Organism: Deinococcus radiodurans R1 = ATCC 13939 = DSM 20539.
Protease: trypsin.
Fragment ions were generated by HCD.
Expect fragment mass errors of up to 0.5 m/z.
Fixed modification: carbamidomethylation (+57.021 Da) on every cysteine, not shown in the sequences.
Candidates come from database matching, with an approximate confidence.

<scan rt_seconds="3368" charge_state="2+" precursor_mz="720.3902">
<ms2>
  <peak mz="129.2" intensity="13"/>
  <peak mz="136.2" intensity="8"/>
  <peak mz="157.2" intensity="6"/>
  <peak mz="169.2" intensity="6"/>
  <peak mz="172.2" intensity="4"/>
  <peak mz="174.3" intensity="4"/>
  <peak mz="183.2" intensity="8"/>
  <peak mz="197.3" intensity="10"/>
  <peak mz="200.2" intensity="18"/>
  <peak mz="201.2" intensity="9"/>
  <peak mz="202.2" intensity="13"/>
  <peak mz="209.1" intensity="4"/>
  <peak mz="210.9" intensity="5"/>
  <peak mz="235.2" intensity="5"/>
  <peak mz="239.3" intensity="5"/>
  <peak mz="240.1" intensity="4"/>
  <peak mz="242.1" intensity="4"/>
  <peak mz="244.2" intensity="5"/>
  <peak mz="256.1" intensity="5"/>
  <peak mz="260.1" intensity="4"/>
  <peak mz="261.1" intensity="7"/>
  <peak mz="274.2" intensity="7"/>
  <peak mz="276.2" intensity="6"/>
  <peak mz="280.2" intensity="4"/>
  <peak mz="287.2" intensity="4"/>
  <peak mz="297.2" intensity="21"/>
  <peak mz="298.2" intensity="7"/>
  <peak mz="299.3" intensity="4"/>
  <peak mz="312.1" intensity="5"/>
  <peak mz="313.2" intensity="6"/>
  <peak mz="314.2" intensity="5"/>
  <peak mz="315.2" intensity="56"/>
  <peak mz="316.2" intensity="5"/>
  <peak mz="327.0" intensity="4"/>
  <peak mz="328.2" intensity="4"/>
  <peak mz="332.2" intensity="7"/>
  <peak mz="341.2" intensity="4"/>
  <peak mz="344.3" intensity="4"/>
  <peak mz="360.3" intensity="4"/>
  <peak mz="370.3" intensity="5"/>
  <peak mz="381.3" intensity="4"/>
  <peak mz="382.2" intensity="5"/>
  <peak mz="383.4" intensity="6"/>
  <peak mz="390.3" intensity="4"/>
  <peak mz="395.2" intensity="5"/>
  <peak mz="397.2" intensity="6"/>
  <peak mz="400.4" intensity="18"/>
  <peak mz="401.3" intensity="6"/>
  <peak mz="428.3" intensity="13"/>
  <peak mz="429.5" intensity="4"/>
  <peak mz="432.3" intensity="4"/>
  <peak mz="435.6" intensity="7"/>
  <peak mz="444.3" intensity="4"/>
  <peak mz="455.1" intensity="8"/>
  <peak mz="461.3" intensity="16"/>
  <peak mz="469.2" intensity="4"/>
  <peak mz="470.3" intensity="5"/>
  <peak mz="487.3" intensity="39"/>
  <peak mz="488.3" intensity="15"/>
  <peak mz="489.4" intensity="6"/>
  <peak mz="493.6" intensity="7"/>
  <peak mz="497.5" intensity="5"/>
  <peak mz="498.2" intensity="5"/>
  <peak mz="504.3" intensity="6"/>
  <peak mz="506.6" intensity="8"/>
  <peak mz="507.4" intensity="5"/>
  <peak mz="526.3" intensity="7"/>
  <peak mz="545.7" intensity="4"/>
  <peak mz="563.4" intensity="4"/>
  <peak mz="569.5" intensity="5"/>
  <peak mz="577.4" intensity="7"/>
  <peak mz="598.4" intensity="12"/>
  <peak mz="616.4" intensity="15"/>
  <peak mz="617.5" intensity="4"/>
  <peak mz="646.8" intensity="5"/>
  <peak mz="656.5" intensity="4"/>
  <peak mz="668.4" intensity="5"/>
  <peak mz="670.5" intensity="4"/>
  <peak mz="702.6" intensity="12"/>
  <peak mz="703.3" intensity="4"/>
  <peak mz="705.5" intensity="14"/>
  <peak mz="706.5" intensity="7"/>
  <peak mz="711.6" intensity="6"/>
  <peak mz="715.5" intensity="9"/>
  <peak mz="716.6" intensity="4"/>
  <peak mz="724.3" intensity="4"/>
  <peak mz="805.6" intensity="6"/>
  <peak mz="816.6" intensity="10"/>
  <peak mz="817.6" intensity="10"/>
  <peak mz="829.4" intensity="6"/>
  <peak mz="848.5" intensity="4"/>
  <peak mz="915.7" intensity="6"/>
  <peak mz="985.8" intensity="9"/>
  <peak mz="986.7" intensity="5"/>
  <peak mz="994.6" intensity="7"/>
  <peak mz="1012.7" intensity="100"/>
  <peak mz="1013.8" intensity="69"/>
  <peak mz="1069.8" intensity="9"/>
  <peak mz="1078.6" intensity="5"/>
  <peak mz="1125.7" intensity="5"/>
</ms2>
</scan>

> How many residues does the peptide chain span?
Residue count: 13.

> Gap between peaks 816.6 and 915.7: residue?
The step is 99.1; valine (V) has residue mass 99.1 and matches it.

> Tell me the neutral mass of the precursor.
The expression (m/z − 1.00728) × 2 evaluates to 1438.766 Da.

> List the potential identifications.
LSNLPVTVEPNEK (prob. 99%)

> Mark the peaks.
276.2  y2
390.3  y3
487.3  y4
616.4  y5
715.5  y6
816.6  y7
915.7  y8
1012.7  y9
1125.7  y10
201.2  b2
315.2  b3
428.3  b4
129.2  y1-18
598.4  y5-18
994.6  y9-18
183.2  b2-18
297.2  b3-18
287.2  a3
400.4  a4
429.5  b4 iso1
488.3  y4 iso1
617.5  y5 iso1
716.6  y6 iso1
1013.8  y9 iso1

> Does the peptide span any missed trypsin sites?
No site was missed.

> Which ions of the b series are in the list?
b2, b3 and b4.